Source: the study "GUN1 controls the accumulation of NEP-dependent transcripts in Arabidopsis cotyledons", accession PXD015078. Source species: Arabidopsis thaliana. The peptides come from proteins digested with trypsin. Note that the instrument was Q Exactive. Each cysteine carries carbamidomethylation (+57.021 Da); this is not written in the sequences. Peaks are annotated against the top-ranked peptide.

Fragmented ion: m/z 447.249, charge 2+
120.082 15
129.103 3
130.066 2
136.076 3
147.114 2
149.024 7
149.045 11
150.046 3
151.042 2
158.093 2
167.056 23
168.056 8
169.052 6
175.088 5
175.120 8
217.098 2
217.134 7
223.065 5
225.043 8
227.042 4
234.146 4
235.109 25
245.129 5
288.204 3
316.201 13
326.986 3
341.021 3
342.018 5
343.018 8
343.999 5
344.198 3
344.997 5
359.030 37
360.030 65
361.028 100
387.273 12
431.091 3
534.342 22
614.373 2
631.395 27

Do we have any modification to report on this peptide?
Nope.

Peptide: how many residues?
Peptide length = 7 residues.

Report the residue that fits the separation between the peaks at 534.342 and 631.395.
Difference 97.053, in line with proline (P) (residue mass 97.053).

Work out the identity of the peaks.
imm. F 120.082, y1-NH3 158.093, y1 175.120, a2 235.109, y2 288.204, y5++ 316.201, int(PFV) 344.198, y3 387.273, y4 534.342, y5-NH3 614.373, y5 631.395

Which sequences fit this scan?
{"DFPFVIR": "almost certain, 99%"}

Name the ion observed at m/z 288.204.
m/z 288.204 represents y2, namely the last 2 residues (IR), charge 1+.

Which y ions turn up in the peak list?
y1, y2, y3, y4 and y5.